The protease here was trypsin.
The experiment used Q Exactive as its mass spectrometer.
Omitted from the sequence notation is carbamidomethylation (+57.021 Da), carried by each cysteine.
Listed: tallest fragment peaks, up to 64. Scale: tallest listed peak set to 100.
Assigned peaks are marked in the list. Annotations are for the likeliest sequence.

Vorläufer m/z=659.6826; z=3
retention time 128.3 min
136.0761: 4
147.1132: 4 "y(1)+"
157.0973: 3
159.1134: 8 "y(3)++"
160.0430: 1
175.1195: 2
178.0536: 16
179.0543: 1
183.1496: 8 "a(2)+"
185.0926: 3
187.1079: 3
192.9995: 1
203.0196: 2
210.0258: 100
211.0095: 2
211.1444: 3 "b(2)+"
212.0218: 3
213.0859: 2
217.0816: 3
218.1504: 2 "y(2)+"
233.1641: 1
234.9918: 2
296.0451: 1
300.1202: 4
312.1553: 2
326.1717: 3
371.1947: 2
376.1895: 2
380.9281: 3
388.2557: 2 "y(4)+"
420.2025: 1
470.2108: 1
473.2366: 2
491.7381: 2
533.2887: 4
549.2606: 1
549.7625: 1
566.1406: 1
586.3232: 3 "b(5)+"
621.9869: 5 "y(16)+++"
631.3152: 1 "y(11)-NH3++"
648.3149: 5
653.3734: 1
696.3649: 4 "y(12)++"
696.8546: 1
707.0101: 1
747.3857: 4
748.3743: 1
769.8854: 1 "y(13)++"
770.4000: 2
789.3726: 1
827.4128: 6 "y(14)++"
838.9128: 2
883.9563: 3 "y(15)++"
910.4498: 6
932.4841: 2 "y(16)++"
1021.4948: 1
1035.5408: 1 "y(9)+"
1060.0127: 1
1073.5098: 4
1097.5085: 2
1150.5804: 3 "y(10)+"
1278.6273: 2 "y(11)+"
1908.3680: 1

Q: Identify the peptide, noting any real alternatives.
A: IPLDFLQDENFKEAVAK (very high)
Likely co-fragmented peptide: SPDVFDNKYYVDLMNR (3+), giving y(1)+ 175.1195, b(2)+ 185.0926, b(3)+ 300.1202, y(3)+ 420.2025, y(4)+ 533.2887, y(5)+ 648.3149, y(6)+ 747.3857, y(7)+ 910.4498, y(8)+ 1073.5098